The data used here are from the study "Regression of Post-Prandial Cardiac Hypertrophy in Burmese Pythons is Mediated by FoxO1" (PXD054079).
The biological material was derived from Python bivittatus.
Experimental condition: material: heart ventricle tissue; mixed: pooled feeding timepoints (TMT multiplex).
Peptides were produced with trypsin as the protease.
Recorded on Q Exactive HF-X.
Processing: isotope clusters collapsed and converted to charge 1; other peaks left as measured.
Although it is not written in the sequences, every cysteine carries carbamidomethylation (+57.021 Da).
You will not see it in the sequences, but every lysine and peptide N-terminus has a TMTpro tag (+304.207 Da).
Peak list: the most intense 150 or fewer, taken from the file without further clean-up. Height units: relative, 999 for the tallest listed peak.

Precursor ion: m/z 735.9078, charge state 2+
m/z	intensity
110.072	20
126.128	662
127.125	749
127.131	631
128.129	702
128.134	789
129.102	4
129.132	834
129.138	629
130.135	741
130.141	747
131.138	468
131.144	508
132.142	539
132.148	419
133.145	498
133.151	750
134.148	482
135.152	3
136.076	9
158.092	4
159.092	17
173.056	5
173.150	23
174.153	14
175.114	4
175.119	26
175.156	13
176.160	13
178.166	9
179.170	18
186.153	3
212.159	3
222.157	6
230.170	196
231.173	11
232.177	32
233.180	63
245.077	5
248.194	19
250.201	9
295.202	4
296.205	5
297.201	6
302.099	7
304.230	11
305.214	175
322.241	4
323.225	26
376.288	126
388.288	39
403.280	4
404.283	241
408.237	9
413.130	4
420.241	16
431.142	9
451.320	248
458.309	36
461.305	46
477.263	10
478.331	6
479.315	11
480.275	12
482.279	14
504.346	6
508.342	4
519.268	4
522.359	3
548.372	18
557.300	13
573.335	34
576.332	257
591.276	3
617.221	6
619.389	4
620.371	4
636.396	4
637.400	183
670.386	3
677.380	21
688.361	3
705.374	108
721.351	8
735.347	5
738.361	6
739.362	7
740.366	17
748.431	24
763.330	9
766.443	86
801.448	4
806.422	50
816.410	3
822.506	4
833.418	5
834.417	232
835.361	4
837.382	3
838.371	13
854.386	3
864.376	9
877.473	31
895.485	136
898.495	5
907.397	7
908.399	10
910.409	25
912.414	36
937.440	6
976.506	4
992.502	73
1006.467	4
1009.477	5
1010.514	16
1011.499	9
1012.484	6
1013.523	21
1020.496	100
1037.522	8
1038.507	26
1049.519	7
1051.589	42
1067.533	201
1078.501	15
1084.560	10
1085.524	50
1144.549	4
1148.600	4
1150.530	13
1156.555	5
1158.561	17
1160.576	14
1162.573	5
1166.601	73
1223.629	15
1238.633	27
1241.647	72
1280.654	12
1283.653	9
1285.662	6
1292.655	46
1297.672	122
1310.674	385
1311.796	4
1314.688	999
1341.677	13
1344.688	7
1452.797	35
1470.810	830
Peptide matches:
- VGDEEWK [0.99]
Modified residues: only the fixed ones
Formula: C54[13C]14H105N11[15N]4O20
Calculated mass: 1469.8011 Da
Precursor mass error: -0.1 ppm
Bonds covered: 6 of 6
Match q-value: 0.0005
From protein: Titin (TTN, A0A9F5I8Y1)
Residues: 16449-16455
Organism: Python bivittatus
Observed mass: 1469.801 Da
Fragment assignments: tag reporter = 126.128, tag reporter = 127.125, tag reporter = 127.131, tag reporter = 128.129, tag reporter = 128.134, tag reporter = 129.132, tag reporter = 129.138, tag reporter = 130.135, tag reporter = 130.141, tag reporter = 131.138, tag reporter = 131.144, tag reporter = 132.142, tag reporter = 132.148, tag reporter = 133.145, tag reporter = 133.151, tag reporter = 134.148, tag reporter = 135.152, immonium W = 159.092, int. GDE = 302.099, whole tag = 305.214, a1 = 376.288, b1 = 404.283, int. GDEE = 431.142, y1 = 451.320, b2 = 461.305, b3 = 576.332, y2-H2O = 619.389, y2-NH3 = 620.371, y2 = 637.400, a4 = 677.380, b4 = 705.374, y3-H2O = 748.431, y3 = 766.443, a5 = 806.422, b5-H2O = 816.410, b5 = 834.417, y4-H2O = 877.473, y4 = 895.485, y5-H2O = 992.502, y5 = 1010.514, b6 = 1020.496, y6-H2O = 1049.519, y6 = 1067.533, parent = 1470.810